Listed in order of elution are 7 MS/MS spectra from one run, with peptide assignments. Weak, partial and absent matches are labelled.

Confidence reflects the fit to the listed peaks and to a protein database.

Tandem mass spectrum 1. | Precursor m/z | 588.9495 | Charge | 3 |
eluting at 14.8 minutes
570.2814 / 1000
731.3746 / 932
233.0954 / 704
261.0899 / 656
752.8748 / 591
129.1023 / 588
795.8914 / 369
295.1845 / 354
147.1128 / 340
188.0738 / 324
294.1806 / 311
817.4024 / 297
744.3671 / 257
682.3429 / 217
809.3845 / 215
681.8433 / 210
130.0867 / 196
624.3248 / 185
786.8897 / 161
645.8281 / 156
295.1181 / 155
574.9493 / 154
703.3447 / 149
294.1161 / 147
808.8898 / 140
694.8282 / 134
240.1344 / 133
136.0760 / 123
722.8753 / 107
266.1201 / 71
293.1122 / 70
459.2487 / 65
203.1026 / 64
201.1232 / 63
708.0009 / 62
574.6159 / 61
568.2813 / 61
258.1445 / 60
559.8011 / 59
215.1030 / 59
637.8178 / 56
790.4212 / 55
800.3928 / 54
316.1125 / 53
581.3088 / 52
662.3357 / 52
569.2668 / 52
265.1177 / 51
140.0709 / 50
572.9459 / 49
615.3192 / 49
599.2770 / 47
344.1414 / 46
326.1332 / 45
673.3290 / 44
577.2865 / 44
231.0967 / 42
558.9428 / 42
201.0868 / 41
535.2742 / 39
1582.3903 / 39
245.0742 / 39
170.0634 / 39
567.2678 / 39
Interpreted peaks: 147.1128 y1 | 662.3357 y5 | 790.4212 y6 | 559.8011 y9++ | 624.3248 y10++ | 681.8433 y11++ | 731.3746 y12++ | 795.8914 y13++ | 129.1023 y1-H2O | 130.0867 y1-NH3 | 258.1445 y2-H2O | 615.3192 y10-H2O++ | 673.3290 y11-NH3++ | 722.8753 y12-NH3++ | 786.8897 y13-H2O++ | 316.1125 internal DEA | 326.1332 internal EVD-H2O | 344.1414 internal EVD | 682.3429 y11++ isotope
Best match: (carb)-MEVDEAEKKEEKEK
Est. probability: 90%
Not ruled out: MEVDEAEK(carb)KEEKEK (confidence 10%)
The doubt is over which residue is modified.
Chemical formula: C72H121N19O30S
Precursor error: +1.1 ppm
Source protein: 26S proteasome non-ATPase regulatory subunit 1 (PSMD1, Q99460)
Stretches of unproven order: A6-K8, E10-E13

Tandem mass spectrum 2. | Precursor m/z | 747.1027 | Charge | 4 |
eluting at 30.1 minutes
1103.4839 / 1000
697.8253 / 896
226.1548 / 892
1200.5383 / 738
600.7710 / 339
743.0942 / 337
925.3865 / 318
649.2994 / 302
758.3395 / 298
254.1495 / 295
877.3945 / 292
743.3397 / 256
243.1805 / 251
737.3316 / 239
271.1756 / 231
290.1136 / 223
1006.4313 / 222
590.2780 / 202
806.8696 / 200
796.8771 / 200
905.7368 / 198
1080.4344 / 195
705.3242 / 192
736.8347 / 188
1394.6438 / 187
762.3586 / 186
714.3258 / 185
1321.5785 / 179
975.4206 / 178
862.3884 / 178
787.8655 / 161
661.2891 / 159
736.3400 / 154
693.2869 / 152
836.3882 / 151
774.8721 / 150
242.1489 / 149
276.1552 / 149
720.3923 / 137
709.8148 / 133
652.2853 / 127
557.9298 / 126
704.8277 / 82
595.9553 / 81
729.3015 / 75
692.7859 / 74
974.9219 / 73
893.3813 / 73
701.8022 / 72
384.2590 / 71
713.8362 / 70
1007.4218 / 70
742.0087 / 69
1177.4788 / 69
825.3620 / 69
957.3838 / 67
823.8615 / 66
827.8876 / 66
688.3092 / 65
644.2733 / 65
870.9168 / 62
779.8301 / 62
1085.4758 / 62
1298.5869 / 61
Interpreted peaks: 276.1552 y2 | 762.3586 y6 | 877.3945 y7 | 1006.4313 y8 | 1103.4839 y9 | 1200.5383 y10 | 600.7710 y10++ | 649.2994 y11++ | 1394.6438 y12 | 697.8253 y12++ | 825.3620 y20+++ | 905.7368 y22+++ | 271.1756 b2 | 384.2590 b3 | 595.9553 b14+++ | 742.0087 b18+++ | 1085.4758 y9-H2O | 254.1495 b2-NH3 | 787.8655 b12-NH3++ | 836.3882 b13-NH3++ | 243.1805 a2 | 242.1489 internal IQ
Best match: (carb)-KVIQWC(cam)THHKDDPPPPEDDENKEK
Est. probability: 90%
Chemical formula: C128H193N37O44S
Precursor error: +3.1 ppm
Source protein: S-phase kinase-associated protein 1 (SKP1, P63208)
Stretches of unproven order: K1-V2, W5-D12, D19-K22, E23-K24

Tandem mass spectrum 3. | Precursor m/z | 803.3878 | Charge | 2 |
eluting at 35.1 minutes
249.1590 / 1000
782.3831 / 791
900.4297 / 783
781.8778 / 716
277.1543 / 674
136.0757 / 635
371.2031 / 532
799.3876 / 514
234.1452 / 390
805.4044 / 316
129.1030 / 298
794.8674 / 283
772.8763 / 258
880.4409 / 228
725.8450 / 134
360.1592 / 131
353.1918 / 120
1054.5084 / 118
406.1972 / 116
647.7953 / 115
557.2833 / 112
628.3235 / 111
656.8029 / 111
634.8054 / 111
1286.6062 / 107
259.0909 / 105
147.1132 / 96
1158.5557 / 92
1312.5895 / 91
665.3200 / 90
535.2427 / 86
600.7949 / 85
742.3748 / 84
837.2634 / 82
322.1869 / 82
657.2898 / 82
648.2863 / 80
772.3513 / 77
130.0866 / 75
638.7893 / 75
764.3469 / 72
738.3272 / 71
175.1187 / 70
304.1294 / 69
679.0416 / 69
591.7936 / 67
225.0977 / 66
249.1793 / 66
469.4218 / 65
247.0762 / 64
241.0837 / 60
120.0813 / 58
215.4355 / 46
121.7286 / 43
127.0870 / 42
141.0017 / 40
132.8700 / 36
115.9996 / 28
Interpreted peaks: 147.1132 y1 | 234.1452 y2 | 371.2031 y3 | 557.2833 y4 | 628.3235 y5 | 742.3748 y6 | 799.3876 y7 | 900.4297 y8 | 600.7949 y10++ | 665.3200 y11++ | 277.1543 b2 | 406.1972 b3 | 535.2427 b4 | 129.1030 y1-H2O | 130.0866 y1-NH3 | 353.1918 y3-H2O | 1054.5084 y9-NH3 | 591.7936 y10-H2O++ | 1312.5895 y11-NH3 | 656.8029 y11-NH3++ | 738.3272 y12-NH3++ | 249.1590 a2 | 794.8674 precursor-NH3++ | 225.0977 internal HS | 241.0837 internal EE-H2O | 259.0909 internal EE | 136.0757 Imm-Y
Best match: LYEEK(carb)TGNAWHSK
Est. probability: 99%
Chemical formula: C71H104N20O23
Precursor error: +1.7 ppm
Source protein: Poly [ADP-ribose] polymerase 1 (PARP1, P09874)
Stretches of unproven order: L1-Y2

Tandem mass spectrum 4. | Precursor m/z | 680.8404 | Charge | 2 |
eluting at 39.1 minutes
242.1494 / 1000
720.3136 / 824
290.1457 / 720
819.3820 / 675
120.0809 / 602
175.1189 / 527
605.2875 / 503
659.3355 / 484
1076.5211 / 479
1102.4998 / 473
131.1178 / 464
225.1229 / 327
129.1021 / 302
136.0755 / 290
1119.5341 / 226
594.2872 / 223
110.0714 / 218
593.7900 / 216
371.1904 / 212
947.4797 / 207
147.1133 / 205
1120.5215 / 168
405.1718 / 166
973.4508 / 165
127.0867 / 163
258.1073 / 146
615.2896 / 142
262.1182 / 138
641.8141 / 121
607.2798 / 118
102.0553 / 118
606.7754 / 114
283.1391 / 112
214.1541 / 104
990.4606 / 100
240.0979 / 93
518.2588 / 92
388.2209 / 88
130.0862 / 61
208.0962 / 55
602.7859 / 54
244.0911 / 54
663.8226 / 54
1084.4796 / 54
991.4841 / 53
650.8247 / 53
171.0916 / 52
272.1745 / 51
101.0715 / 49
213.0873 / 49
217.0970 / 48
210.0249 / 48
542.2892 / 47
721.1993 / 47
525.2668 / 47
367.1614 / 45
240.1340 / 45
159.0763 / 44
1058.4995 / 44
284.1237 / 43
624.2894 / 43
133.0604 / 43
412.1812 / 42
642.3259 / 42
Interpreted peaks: 175.1189 y1 | 290.1457 y2 | 405.1718 y3 | 518.2588 y4 | 605.2875 y5 | 720.3136 y6 | 819.3820 y7 | 947.4797 y8 | 1076.5211 y9 | 542.2892 b4 | 1058.4995 y9-H2O | 525.2668 b4-NH3 | 129.1021 a1 | 240.0979 internal QE-H2O | 258.1073 internal QE | 101.0715 Imm-Q | 102.0553 Imm-E
Best match: (carb)-IQEKVDSIDDR
Est. probability: 90%
Not ruled out: IQEK(carb)VDSIDDR (confidence 5%)
The doubt is over which residue is modified.
Chemical formula: C55H93N17O23
Precursor error: +2.4 ppm
Source protein: Spectrin beta chain, non-erythrocytic 1 (SPTBN1, Q01082)
Stretches of unproven order: I1-Q2

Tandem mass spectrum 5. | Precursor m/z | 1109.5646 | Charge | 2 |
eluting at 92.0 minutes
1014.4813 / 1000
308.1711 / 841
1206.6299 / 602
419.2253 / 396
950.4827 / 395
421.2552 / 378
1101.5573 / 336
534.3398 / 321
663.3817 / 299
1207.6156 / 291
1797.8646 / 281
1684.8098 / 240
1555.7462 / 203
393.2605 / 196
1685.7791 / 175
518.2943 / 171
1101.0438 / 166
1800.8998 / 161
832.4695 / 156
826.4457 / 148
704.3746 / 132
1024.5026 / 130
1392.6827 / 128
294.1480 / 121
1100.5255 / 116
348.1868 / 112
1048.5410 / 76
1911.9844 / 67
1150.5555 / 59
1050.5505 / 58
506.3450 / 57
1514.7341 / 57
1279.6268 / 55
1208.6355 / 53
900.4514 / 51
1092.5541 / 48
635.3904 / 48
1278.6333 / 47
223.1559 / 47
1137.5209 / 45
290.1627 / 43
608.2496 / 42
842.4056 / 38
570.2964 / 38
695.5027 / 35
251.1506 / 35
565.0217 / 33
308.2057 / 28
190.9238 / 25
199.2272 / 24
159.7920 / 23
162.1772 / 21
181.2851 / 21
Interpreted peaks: 348.1868 y3 | 419.2253 y4 | 518.2943 y5 | 704.3746 y6 | 832.4695 y7 | 1048.5410 y9 | 1278.6333 y11 | 1392.6827 y12 | 1555.7462 y13 | 1797.8646 y15 | 1024.5026 y17++ | 308.1711 b3 | 421.2552 b4 | 534.3398 b5 | 663.3817 b6 | 826.4457 b7 | 1514.7341 b13 | 900.4514 b15++ | 290.1627 b3-H2O | 842.4056 b14-NH3++ | 393.2605 a4 | 506.3450 a5 | 635.3904 a6 | 1101.0438 precursor-NH3++ | 223.1559 internal HI-CO | 251.1506 internal HI | 1279.6268 y11 isotope
Best match: LGHILEYNTETDKWVANSK
Est. probability: 99%
Chemical formula: C99H152N26O32
Precursor error: +3.6 ppm
Source protein: Kelch-like protein 7 (KLHL7, Q8IXQ5)
Stretches of unproven order: L1-G2, T9-E10, T11-D12, N17-K19

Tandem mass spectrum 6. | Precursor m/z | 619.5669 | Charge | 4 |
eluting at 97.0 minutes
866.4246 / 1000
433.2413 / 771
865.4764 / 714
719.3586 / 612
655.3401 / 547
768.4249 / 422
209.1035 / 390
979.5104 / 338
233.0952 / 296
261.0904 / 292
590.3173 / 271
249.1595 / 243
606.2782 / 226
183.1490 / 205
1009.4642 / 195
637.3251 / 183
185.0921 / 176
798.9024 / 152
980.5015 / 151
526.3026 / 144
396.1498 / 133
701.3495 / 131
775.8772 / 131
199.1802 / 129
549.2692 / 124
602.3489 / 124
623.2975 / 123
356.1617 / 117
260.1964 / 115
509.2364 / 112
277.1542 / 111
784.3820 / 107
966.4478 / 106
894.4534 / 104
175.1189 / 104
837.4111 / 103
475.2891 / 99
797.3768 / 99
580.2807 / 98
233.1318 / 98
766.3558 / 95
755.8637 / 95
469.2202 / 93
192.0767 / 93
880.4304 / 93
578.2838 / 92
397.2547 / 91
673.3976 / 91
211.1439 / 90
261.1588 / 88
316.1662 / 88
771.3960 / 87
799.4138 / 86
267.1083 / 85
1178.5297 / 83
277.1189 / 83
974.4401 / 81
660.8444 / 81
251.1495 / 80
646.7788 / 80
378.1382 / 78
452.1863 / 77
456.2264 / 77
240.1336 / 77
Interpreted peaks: 260.1964 y2 | 397.2547 y3 | 526.3026 y4 | 655.3401 y5 | 768.4249 y6 | 865.4764 y7 | 433.2413 y7++ | 637.3251 y5-H2O | 660.8444 y12-H2O++ | 797.3768 b14-NH3++ | 316.1662 internal PAF | 378.1382 internal EEH-H2O | 396.1498 internal EEH | 509.2364 internal LEEH
Best match: (carb)-AHQDKWAEKPAFGTPLEEHLK
Est. probability: 55%
Not ruled out: AHQDKWAEK(carb)PAFGTPLEEHLK (confidence 30%); none of these (confidence 15%)
The doubt is over which residue is modified.
Source protein: Rho GTPase-activating protein 17 (ARHGAP17, Q68EM7)

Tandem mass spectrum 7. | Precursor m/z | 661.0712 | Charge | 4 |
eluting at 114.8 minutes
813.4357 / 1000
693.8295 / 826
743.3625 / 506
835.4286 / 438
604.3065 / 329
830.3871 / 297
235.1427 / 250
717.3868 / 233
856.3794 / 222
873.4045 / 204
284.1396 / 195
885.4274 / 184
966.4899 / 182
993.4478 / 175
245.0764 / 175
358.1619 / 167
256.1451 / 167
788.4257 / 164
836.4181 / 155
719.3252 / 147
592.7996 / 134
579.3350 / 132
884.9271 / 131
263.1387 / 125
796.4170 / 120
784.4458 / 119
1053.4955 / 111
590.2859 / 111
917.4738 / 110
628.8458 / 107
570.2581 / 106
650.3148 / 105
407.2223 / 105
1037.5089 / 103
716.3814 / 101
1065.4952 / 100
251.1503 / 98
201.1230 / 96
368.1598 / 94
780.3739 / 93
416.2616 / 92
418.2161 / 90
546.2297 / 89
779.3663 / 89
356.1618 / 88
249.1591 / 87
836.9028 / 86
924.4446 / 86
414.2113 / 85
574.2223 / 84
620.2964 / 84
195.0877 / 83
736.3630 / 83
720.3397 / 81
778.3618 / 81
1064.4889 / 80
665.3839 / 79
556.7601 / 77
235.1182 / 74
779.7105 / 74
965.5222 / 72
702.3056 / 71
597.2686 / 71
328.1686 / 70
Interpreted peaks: 416.2616 y4 | 716.3814 y6 | 813.4357 y7 | 407.2223 y7++ | 1037.5089 y9 | 592.7996 y10++ | 650.3148 y11++ | 693.8295 y12++ | 743.3625 y13++ | 836.4181 y14++ | 884.9271 y15++ | 590.2859 y15+++ | 779.3663 y21+++ | 873.4045 b8 | 780.3739 b20+++ | 796.4170 y7-NH3 | 856.3794 b8-NH3 | 570.2581 b10-NH3++ | 720.3397 b13-H2O++ | 195.0877 internal GH | 235.1182 internal HP | 256.1451 internal PW-CO | 284.1396 internal PW | 414.2113 internal HYL | 885.4274 y15++ isotope
Best match: (carb)-VYMGHGGKPWVSDFSHPHYLAGR
Est. probability: 90%
Not ruled out: VYMGHGGK(carb)PWVSDFSHPHYLAGR (confidence 10%)
The doubt is over which residue is modified.
Chemical formula: C121H169N35O31S
Precursor error: +4.3 ppm
Source protein: Cytosolic non-specific dipeptidase (CNDP2, Q96KP4)
Stretches of unproven order: V1-Y2, M3-K8, S15-H16, H18-Y19, A21-R23

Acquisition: The sample was obtained from Homo sapiens. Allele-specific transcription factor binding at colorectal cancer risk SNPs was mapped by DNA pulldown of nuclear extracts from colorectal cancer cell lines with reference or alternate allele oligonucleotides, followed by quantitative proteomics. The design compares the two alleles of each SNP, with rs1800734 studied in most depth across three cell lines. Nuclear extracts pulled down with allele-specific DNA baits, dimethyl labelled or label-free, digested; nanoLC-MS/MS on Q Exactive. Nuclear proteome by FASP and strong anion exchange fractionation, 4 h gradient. Sample conditions: strain: LoVo. Proteolysis: trypsin. Precursors were fragmented using HCD.